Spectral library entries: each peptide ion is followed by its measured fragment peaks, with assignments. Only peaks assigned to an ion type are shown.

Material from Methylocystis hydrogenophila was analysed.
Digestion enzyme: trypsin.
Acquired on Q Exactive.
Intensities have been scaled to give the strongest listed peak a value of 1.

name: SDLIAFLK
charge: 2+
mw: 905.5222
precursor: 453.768
mz_values: [84.081, 86.097, 120.081, 129.102, 130.087, 147.113, 175.071, 199.181, 203.066, 219.113, 227.175, 260.197, 288.155, 298.213, 316.151, 332.197, 407.263, 445.282, 478.303, 591.385, 704.469]
intensity_values: [0.081, 1.000, 0.169, 0.080, 0.058, 0.160, 0.190, 0.109, 0.189, 0.060, 0.070, 0.130, 0.020, 0.023, 0.103, 0.110, 0.103, 0.060, 0.286, 0.219, 0.164]
assignment: ["immonium K-NH3", "immonium L/I", "immonium F", "y1-H2O", "y1-NH3", "y1", "a2", "int. LI-CO", "b2", "int. AF", "int. LI", "y2", "a3", "int. LIA", "b3", "int. IAF", "y3", "int. LIAF", "y4", "y5", "y6"]
Assignment confidence: 99%

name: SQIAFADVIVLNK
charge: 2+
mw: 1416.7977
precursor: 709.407
mz_values: [101.071, 120.081, 129.103, 147.113, 157.133, 185.128, 185.165, 199.071, 213.160, 216.098, 261.156, 329.181, 374.240, 400.220, 473.307, 586.391, 800.491, 871.530, 1018.595, 1089.631, 1202.724]
intensity_values: [0.051, 0.264, 0.117, 0.086, 0.061, 0.087, 0.050, 0.069, 0.049, 1.000, 0.117, 0.225, 0.086, 0.080, 0.109, 0.057, 0.074, 0.123, 0.205, 0.289, 0.131]
assignment: ["immonium Q", "immonium F", "y1-H2O", "y1", "int. IA-CO", "int. IA", "int. VI-CO", "b2-NH3", "int. VI", "b2", "y2", "b3", "y3", "b4", "y4", "y5", "y7", "y8", "y9", "y10", "y11"]
Assignment confidence: 99%